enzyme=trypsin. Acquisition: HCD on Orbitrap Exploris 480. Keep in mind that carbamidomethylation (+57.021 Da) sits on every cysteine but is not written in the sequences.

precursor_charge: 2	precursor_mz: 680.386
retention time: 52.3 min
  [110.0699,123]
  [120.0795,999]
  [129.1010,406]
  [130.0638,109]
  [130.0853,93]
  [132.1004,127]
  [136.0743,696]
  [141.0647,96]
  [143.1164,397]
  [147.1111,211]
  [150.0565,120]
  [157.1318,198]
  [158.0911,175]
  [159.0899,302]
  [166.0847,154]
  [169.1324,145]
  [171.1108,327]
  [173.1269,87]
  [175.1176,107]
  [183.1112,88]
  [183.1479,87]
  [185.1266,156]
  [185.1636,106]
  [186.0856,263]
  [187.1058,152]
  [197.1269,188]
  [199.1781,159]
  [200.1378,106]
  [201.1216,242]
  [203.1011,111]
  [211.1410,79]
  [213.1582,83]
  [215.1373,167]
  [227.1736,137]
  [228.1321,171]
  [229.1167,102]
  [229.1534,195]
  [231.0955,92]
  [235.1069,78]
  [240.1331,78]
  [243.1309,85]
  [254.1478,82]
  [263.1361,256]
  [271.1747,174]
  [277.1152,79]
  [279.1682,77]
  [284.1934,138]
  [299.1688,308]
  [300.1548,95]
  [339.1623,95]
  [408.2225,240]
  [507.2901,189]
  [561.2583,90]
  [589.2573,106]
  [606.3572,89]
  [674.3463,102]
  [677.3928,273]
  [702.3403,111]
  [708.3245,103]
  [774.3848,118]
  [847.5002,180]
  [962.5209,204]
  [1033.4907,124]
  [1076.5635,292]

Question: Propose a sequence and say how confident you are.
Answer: GLLNDGLAVVGGFK, 0.99

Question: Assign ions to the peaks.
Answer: 120.0795 imm F; 129.1010 y1-H2O; 130.0853 y1-NH3; 143.1164 a2; 147.1111 y1; 171.1108 b2; 284.1934 b3; 408.2225 y4; 507.2901 y5; 606.3572 y6; 677.3928 y7; 847.5002 y9; 962.5209 y10; 1076.5635 y11

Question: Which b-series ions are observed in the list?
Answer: b2 and b3.

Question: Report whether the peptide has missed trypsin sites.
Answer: The peptide contains none.

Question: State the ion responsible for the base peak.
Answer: The peak at m/z 120.0795 is imm F: the immonium ion of phenylalanine.